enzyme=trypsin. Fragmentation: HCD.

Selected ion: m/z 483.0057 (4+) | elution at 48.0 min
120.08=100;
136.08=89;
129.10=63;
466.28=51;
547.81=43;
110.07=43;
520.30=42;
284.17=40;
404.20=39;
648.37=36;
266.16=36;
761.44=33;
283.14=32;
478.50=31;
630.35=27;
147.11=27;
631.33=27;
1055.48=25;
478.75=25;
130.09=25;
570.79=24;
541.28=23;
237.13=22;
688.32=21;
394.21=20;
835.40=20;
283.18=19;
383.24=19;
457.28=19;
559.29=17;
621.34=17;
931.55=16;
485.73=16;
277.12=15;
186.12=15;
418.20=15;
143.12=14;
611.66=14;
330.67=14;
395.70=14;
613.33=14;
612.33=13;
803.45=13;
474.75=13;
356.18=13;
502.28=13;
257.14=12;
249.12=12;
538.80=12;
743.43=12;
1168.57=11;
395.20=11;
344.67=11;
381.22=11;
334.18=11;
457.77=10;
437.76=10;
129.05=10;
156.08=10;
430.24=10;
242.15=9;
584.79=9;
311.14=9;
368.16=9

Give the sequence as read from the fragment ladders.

The 4+ precursor at m/z 483.0057 corresponds to a neutral mass of 1927.994 Da.

y ions read from the C-terminal end; the starting point is water plus a proton (19.018):
y1 147.11: +128.09 = K
y2 284.17: +137.06 = H
y3 383.24: +99.07 = V
y4 520.30: +137.06 = H
y6 761.44: +241.14 = possibly L/I + Q (order not shown)
y8 931.55: +170.11 = possibly A + V, or G + L/I (order not shown)
From the last y ion to the whole peptide (MH+): 997.45 = an unread stretch

Start at 1.007 (a proton) and follow the b series from the N-terminus:
b? 283.18: +282.17 = an unread stretch
b? 430.24: +147.06 = F
b? 559.29: +129.05 = E
b? 688.32: +129.03 = E
b? 835.40: +147.08 = F
b? 1055.48: +220.08 = possibly G + Y (order not shown)
b? 1168.57: +113.09 = L/I

b 835.40 plus y 931.55 differs from the neutral mass plus two protons by 163.06 = Y
b 1055.48 plus y 931.55 differs from the neutral mass plus two protons by 57.02 = G

Result: [282.17 Da]FEEFYGL[241.14 Da]HVHK, incomplete where a mass is shown. L stands for leucine or isoleucine, which have the same mass.

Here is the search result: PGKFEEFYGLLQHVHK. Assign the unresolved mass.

- PGK: calculated 282.169, observed 282.17
- LQ: calculated 241.143, observed 241.14
Whole peptide: calculated 1927.994 Da, measured 1927.994.

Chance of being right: 99%
Marked peaks: 147.11 [y1 +K]; 284.17 [y2 +H]; 383.24 [y3 +V]; 520.30 [y4 +H]; 761.44 [y6 +LQ]; 381.22 [y6^2]; 437.76 [y7^2 +L]; 931.55 [y8 +G]; 466.28 [y8^2]; 547.81 [y9^2 +Y]; 621.34 [y10^2 +F]; 283.18 [b3 +PGK]; 430.24 [b4 +F]; 559.29 [b5 +E]; 688.32 [b6 +E]; 344.67 [b6^2]; 835.40 [b7 +F]; 418.20 [b7^2]; 1055.48 [b9 +YG]; 1168.57 [b10 +L]; 584.79 [b10^2]; 129.10 [y1-H2O]; 130.09 [y1-NH3]; 266.16 [y2-H2O]; 631.33 [y5-NH3]; 457.77 [y8-NH3^2]; 541.28 [b5-H2O]; 478.50 [precursor-H2O^4]; 478.75 [precursor-NH3^4]; 186.12 [int GK]; 237.13 [int HV]; 242.15 [int LQ]; 249.12 [int FE-CO]; 277.12 [int FE]; 283.14 [int FY-CO]; 311.14 [int FY]; 334.18 [int YGL]; 368.16 [int FYG]; 110.07 [imm. H]; 120.08 [imm. F]; 136.08 [imm. Y]